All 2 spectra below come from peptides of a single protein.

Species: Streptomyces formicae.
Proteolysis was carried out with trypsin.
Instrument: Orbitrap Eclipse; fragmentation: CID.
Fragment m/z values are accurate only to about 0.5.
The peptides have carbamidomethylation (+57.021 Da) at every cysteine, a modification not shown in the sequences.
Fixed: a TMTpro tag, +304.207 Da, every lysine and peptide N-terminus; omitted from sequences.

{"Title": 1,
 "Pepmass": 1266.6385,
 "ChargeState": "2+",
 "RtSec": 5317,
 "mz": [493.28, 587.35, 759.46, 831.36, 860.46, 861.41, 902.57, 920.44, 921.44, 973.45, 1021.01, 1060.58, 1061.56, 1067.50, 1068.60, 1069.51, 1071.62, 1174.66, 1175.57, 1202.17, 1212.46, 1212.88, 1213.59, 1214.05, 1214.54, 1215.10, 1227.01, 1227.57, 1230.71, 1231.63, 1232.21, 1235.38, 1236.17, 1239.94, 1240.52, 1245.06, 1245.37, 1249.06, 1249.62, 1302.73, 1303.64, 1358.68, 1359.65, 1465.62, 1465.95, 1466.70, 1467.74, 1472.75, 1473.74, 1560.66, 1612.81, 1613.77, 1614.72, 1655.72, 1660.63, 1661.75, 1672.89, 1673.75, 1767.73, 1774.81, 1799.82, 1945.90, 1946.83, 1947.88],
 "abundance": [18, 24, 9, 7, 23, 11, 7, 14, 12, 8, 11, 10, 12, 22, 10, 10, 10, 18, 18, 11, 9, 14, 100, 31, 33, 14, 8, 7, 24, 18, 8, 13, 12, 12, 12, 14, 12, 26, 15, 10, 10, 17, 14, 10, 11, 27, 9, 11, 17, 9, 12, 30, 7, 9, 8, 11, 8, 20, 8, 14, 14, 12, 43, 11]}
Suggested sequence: STPGSWFYQNSITGDVVDVR 99%
Assigned peaks:
493.28  b2
587.35  y5
759.46  y7
860.46  y8
861.41  y8 13C
902.57  b6-H2O
920.44  b6
973.45  y9
1060.58  y10
1067.50  b7
1068.60  b7 13C
1174.66  y11
1213.59  b8-NH3
1230.71  b8
1231.63  b8 13C
1302.73  y12
1303.64  y12 13C
1358.68  b9
1359.65  b9 13C
1465.62  y13
1472.75  b10
1612.81  y14
1655.72  b12-NH3
1672.89  b12
1945.90  b15

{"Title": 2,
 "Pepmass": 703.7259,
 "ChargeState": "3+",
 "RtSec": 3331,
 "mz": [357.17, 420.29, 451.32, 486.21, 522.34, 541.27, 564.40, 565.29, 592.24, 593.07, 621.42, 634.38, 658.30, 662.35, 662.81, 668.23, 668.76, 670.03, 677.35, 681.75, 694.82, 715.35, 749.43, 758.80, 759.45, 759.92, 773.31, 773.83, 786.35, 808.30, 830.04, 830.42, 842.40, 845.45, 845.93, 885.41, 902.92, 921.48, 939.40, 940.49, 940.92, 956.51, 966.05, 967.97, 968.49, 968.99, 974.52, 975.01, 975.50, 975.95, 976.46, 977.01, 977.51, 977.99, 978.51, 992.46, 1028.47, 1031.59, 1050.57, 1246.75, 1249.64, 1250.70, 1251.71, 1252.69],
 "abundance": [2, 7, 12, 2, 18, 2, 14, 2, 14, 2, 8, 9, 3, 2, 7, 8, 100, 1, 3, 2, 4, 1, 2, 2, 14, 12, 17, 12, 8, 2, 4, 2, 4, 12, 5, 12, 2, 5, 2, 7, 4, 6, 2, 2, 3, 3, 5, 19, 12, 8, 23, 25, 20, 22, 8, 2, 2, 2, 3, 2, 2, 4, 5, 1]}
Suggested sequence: DGDGKGEYDIK 99%
Assigned peaks:
420.29  b1
451.32  y1
486.21  y5++
564.40  y2
565.29  y2 13C
592.24  b3
593.07  b3 13C
634.38  b7++
759.45  y8++
773.31  b9++
830.04  b10++
842.40  y4
845.45  y10++
1250.70  b7-NH3

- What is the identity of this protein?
  Putative lipoprotein (KY5_5078, A0A291QF03).

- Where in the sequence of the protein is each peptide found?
  DGDGKGEYDIK (312-322), STPGSWFYQNSITGDVVDVR (370-389).

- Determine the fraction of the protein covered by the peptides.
  The sequence coverage is 31 of 418 residues, equal to 7%.